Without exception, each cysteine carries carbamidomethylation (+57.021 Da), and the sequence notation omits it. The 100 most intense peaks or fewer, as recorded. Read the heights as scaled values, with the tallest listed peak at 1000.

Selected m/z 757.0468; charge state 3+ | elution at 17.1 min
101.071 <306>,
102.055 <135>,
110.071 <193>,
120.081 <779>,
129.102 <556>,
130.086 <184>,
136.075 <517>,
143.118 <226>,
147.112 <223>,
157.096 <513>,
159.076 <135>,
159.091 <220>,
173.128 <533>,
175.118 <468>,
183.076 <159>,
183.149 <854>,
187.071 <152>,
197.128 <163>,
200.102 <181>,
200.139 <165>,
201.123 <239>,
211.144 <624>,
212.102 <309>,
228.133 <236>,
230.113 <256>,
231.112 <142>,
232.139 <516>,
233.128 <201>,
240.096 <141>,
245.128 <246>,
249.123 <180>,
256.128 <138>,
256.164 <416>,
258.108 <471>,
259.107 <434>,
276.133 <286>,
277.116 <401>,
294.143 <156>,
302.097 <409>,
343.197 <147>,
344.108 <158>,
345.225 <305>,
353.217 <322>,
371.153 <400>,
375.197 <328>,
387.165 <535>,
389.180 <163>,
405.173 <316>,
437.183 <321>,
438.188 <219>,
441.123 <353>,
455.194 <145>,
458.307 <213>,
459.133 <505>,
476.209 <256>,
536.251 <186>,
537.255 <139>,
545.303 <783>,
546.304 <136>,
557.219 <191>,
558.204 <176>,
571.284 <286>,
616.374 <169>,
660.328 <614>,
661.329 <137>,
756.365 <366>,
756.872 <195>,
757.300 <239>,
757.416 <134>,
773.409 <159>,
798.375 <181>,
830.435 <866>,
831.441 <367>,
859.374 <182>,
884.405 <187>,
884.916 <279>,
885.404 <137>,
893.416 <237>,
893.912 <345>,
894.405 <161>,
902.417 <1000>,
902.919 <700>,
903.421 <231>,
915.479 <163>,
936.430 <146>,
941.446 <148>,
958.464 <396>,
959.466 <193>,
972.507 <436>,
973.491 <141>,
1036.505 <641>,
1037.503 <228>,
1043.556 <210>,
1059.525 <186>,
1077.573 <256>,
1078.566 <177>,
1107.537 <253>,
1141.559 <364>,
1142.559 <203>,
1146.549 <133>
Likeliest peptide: GVVPIPGTDGETSTQGLDGLAER
Confidence in the match: very high
Alternative assignments: -
Modified residues: none; Chemical formula: C95H157N27O37; Precursor error: -2.1 ppm; Intensity explained: 32%; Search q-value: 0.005; Species: Dictyostelium discoideum; Precursor neutral mass: 2268.119 Da; Residues the ladder does not order: G1-V2, P6-Q15, G19-L20, A21-E22
Peak annotations: 175.118: y1, 375.197: y3, 545.303: y5, 660.328: y6, 773.409: y7, 830.435: y8, 902.417: y18++, 157.096: b2, 256.164: b3, 353.217: b4, 893.416: y18-H2O++, 893.912: y18-NH3++, 129.102: a2, 256.128: int. PGT, 302.097: int. DGE, 371.153: int. PGTD, 557.219: int. PGTDGE, 101.071: Q immonium, 102.055: E immonium, 546.304: y5 isotope, 661.329: y6 isotope, 831.441: y8 isotope, 902.919: y18++ isotope, 903.421: y18++ 2nd isotope

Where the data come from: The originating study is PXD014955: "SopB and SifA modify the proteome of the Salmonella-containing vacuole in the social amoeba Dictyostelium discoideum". Organisms in this study: Dictyostelium discoideum and Salmonella enterica subsp. enterica serovar Typhimurium str. 14028S. The study asks how the Salmonella Typhimurium effectors SopB and SifA remodel the Salmonella-containing vacuole in the amoeba Dictyostelium discoideum. Fractions enriched in the vacuoles were isolated from amoebae infected with wild-type, sopB or sifA bacteria and analysed by gel-fractionated shotgun proteomics. Recorded for this sample: fraction: gel slice 6. The proteins underwent trypsin digestion. These are HCD spectra acquired on Q Exactive.